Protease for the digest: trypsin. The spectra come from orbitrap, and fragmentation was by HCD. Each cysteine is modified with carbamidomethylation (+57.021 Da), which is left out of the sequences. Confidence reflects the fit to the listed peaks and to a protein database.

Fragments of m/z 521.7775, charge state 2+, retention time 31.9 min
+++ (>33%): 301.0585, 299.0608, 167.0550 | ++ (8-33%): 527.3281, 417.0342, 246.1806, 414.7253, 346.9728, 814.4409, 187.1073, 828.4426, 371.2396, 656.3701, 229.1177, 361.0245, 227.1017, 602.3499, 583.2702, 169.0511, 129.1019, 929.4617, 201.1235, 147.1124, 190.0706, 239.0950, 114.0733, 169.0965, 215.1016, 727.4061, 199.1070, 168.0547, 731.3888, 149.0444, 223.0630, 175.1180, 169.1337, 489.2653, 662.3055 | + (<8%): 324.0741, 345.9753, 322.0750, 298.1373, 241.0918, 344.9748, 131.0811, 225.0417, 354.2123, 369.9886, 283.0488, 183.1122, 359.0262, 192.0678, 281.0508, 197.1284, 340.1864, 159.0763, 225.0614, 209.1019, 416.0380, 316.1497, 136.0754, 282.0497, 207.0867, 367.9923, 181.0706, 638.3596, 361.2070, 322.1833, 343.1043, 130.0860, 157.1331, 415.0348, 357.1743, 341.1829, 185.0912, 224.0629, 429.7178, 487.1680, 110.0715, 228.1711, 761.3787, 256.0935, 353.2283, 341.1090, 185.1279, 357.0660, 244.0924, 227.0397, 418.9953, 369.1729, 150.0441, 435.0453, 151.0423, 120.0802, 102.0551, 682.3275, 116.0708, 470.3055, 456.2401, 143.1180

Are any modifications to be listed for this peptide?
No reportable modification.

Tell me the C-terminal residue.
It is arginine (R).

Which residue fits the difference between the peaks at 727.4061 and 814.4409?
Taking the difference yields 87.0348, in agreement with serine (S), residue mass 87.0320.

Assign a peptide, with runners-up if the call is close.
  LDSAEGVPVR | 0.90

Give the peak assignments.
102.0551 E immonium | 175.1180 y(1) | 201.1235 a(2) | 229.1177 b(2) | 298.1373 b(3)-H2O | 316.1497 b(3) | 353.2283 y(3)-H2O | 354.2123 y(3)-NH3 | 369.1729 b(4)-H2O | 371.2396 y(3) | 470.3055 y(4) | 527.3281 y(5) | 638.3596 y(6)-H2O | 656.3701 y(6) | 727.4061 y(7) | 814.4409 y(8) | 929.4617 y(9)

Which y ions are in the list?
y1, y3, y4, y5, y6, y7, y8 and y9.

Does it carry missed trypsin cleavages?
Missed sites: 0.